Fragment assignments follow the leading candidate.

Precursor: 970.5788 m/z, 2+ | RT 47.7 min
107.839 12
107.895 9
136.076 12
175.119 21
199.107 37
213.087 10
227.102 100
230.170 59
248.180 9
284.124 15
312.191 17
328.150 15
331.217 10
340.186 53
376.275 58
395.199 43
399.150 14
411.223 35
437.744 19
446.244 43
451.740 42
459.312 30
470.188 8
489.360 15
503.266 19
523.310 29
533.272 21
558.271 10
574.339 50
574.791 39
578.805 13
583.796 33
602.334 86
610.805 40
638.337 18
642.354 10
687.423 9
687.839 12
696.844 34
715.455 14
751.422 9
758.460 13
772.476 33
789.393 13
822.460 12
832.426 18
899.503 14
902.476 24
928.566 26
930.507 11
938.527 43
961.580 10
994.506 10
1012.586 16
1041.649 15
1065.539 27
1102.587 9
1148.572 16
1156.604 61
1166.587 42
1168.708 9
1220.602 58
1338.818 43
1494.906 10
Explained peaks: 376.275 = y1+, 489.360 = y2+, 715.455 = y4+, 772.476 = y5+, 928.566 = y7+, 1041.649 = y8+, 1338.818 = y11+, 1494.906 = y13+, 331.217 = b1+, 446.244 = b2+, 503.266 = b3+, 602.334 = b4+, 899.503 = b7+, 1012.586 = b8+, 574.339 = a4+, 961.580 = p-H2O++, 284.124 = internal GPE, 340.186 = internal PEL, 230.170 = whole tag
ID: [+229.1629]-TDGVPTVLGVGPELK[+229.1629]
How sure: near certain, 99%
Mods: a TMT 6/10/11-plex tag on the N-terminus and a TMT 6/10/11-plex tag on K15; Mass error: +1.8 ppm; Intensity explained: 35%; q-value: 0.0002; Protein match: Carbamoyltransferase (hypF, A0ABX6NK27); Location: 438-452; Species: Oceanidesulfovibrio marinus

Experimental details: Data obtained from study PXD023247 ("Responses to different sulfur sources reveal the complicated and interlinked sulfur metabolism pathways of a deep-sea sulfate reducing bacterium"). Sample source (organism): Oceanidesulfovibrio marinus. Recorded for this sample: run type: fraction series; strain: CS1; material: cells. The peptides result from digestion with trypsin. Fragment spectra were generated by HCD and measured on Q Exactive Plus.